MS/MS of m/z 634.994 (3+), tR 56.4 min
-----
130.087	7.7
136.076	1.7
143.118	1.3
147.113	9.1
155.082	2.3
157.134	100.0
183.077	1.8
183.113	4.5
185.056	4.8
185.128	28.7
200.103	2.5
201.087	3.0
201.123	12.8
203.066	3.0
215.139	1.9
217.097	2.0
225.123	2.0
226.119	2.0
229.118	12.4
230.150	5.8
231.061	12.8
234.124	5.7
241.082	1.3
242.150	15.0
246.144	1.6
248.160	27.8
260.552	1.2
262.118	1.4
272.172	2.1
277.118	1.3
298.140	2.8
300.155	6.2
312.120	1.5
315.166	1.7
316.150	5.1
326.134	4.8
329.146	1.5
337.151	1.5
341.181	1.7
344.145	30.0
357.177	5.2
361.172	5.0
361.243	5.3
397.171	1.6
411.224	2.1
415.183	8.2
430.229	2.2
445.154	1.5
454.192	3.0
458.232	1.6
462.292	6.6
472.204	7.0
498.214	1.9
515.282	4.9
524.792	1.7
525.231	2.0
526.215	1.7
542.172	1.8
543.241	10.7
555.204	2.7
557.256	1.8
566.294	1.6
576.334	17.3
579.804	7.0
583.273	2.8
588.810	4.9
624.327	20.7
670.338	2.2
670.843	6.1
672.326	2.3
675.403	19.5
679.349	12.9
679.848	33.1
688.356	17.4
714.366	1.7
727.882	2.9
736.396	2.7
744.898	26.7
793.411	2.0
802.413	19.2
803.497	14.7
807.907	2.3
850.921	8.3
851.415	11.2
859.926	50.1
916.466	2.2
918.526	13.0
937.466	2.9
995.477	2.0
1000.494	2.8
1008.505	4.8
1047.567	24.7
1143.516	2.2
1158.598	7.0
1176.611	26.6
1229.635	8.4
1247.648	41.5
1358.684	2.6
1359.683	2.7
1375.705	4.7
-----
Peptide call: ALDDLQAEEDKVNTLTK
Match confidence: 99%
Modified residues: none
Molecular formula: C80H135N21O32
Calculated mass: 1901.9582 Da
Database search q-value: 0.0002
Observed mass: 1901.960 Da
Residues whose order the peaks leave open: none
Labelled peaks: y1 147.113 | y2 248.160 | y3 361.243 | y4 462.292 | y5 576.334 | y6 675.403 | y7 803.497 | y8 918.526 | y9 1047.567 | y10 1176.611 | y10++ 588.810 | y11 1247.648 | y11++ 624.327 | y12 1375.705 | y12++ 688.356 | y13++ 744.898 | y14++ 802.413 | y15++ 859.926 | y16++ 916.466 | b2 185.128 | b3 300.155 | b4 415.183 | y1-NH3 130.087 | y2-H2O 230.150 | y9-H2O++ 515.282 | y10-H2O 1158.598 | y10-H2O++ 579.804 | y11-H2O 1229.635 | y12-NH3 1358.684 | y12-H2O++ 679.349 | y12-NH3++ 679.848 | y14-H2O++ 793.411 | y15-H2O++ 850.921 | y15-NH3++ 851.415 | b4-H2O 397.171 | a2 157.134 | internal AE-H2O 183.077 | internal QA 200.103 | internal AE 201.087 | internal LD-CO 201.123 | internal DD-CO 203.066 | internal TL 215.139 | internal LD 229.118 | internal DD 231.061 | internal LQ 242.150 | internal VNT 315.166 | internal QAE 329.146 | internal LDD 344.145 | internal DLQ 357.177 | internal NTLT 430.229 | internal AEED 445.154 | internal DDLQ 472.204 | y12-NH3 M+1 1359.683

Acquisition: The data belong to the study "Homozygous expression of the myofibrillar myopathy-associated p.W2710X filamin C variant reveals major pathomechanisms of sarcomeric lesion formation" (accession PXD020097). The sample was prepared from Mus musculus. Sample conditions: material: soleus muscle fiber sarcoplasm, laser-microdissected; extract: tryptic digest. For digestion, trypsin was used. Instrument = Q Exactive.